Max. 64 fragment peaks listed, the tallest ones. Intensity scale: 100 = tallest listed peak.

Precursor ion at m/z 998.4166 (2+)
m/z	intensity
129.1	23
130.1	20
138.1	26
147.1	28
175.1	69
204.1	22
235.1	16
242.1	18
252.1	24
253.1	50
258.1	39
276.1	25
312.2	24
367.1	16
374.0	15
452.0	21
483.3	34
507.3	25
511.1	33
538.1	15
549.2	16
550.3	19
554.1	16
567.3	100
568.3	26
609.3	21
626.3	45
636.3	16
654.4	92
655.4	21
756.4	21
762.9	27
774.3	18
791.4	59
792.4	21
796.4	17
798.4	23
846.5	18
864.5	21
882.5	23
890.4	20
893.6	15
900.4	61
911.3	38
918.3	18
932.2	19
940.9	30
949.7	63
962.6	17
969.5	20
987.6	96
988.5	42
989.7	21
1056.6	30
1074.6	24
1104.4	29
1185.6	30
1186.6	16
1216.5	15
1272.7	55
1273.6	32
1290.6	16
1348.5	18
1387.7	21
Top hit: STANHDSES(+79.97)PVHSPSAHR (prob. 0.60); STANHDS(+79.97)ESPVHSPSAHR (prob. 0.40)
Protein: Lysosomal-trafficking regulator (Lyst, P97412) | Protein positions: 2552-2569 | Precursor neutral mass: 1994.819 Da
Labelled peaks (best match):
175.1,y1
312.2,y2
567.3,y5
654.4,y6
791.4,y7
890.4,y8
987.6,y9
374.0,b4
511.1,b5
626.3,b6
549.2,y5-18
550.3,y5-17
636.3,y6-18
969.5,y9-18
1056.6,y10-98
1185.6,y11-98
1272.7,y12-98
1387.7,y13-98
762.9,y14-98^2
242.1,b3-18
609.3,b6-17
911.3,b9-98
483.3,a5
949.7,parent-98^2
568.3,y5 M+1
655.4,y6 M+1
792.4,y7 M+1
988.5,y9 M+1
1186.6,y11-98 M+1
1273.6,y12-98 M+1

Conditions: The specimen is from Mus musculus. Acquisition was done on Orbitrap Fusion Lumos. Low-resolution MS/MS; allow 0.5 m/z on fragment masses.